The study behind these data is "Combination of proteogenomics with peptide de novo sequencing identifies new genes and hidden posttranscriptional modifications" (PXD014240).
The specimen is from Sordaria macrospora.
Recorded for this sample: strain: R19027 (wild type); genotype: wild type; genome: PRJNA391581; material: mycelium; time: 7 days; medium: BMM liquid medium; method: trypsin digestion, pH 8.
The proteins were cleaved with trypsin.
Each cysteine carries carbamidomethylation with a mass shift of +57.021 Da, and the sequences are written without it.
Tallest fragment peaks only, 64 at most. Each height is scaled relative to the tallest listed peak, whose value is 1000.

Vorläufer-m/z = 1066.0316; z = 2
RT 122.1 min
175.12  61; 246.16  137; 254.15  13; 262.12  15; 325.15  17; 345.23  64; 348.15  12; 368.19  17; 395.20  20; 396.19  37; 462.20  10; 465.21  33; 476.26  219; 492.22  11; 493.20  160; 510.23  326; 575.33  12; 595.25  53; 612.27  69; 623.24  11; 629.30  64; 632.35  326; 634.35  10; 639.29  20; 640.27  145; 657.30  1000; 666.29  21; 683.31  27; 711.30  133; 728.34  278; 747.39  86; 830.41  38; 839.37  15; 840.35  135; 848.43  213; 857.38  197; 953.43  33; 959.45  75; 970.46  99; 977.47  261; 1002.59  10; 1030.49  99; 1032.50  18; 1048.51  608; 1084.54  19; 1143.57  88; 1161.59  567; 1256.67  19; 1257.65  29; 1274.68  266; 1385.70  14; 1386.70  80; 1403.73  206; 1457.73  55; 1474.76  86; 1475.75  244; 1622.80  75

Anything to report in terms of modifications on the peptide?
Modified: yes (cyclisation to pyroglutamate on the N-terminus).

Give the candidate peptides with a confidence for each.
[Gln->pyro-Glu]-QGLNNFAEILAETDGVMVAR (0.99)

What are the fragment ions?
y1 = 175.12; y2 = 246.16; y3 = 345.23; y4 = 476.26; y5 = 575.33; y6 = 632.35; y7 = 747.39; y8 = 848.43; y9 = 977.47; y10 = 1048.51; y11 = 1161.59; y12 = 1274.68; y13 = 1403.73; y14 = 1474.76; b4 = 396.19; b5 = 510.23; b6 = 657.30; b7 = 728.34; b8 = 857.38; b9 = 970.46; y8-18 = 830.41; y9-18 = 959.45; y10-18 = 1030.49; y12-18 = 1256.67; y12-17 = 1257.65; y13-18 = 1385.70; y13-17 = 1386.70; y14-17 = 1457.73; b5-18 = 492.22; b5-17 = 493.20; b6-18 = 639.29; b6-17 = 640.27; b7-17 = 711.30; b8-18 = 839.37; b8-17 = 840.35; b9-17 = 953.43; a3 = 254.15; a4 = 368.19; a6 = 629.30; internal-NF = 262.12; internal-FAE = 348.15; internal-NFAE = 462.20

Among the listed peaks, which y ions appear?
y1, y2, y3, y4, y5, y6, y7, y8, y9, y10, y11, y12, y13 and y14.

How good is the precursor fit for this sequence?
By calculation the m/z is 1066.0281, which means an error of +3.3 ppm.